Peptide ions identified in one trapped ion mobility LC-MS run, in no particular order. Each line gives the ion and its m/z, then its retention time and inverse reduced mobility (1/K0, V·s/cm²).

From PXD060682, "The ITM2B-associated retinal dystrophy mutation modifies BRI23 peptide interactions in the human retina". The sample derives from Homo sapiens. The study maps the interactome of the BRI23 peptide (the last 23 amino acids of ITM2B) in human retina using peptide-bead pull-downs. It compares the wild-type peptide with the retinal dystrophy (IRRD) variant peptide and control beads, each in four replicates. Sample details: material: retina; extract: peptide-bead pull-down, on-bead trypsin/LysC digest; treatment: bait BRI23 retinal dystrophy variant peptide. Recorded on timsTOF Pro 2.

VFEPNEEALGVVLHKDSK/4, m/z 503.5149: 30.9 min, 1/K0 0.808
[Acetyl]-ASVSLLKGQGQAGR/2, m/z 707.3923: 34.8 min, 1/K0 0.999
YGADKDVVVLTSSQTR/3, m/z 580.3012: 18.8 min, 1/K0 0.878
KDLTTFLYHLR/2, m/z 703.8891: 32.5 min, 1/K0 1.012
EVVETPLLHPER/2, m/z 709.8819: 22.1 min, 1/K0 1.012
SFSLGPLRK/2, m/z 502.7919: 22.1 min, 1/K0 0.857
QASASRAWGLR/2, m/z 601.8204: 16.1 min, 1/K0 0.919
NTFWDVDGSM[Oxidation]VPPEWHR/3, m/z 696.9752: 36.9 min, 1/K0 0.892
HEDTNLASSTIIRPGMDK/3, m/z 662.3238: 18.7 min, 1/K0 0.969
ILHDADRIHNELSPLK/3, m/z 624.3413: 18.2 min, 1/K0 0.890
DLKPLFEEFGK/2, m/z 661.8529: 35.9 min, 1/K0 0.969
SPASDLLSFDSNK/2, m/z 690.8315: 31.3 min, 1/K0 0.990
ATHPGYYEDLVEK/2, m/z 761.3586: 19.5 min, 1/K0 1.025
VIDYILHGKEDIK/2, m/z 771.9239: 21.1 min, 1/K0 1.070
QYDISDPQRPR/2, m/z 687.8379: 11.8 min, 1/K0 0.978
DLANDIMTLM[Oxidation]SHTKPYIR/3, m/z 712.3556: 37.7 min, 1/K0 0.974
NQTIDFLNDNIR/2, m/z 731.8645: 32.0 min, 1/K0 1.003
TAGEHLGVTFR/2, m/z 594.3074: 17.2 min, 1/K0 0.922
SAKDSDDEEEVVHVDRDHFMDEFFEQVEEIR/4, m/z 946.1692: 41.3 min, 1/K0 1.042
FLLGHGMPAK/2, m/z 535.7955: 20.1 min, 1/K0 0.897
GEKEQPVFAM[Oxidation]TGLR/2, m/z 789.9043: 18.9 min, 1/K0 1.031
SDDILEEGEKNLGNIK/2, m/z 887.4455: 30.3 min, 1/K0 1.157
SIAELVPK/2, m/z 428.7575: 23.2 min, 1/K0 0.779
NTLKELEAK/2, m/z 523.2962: 11.5 min, 1/K0 0.873
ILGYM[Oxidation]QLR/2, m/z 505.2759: 28.5 min, 1/K0 0.850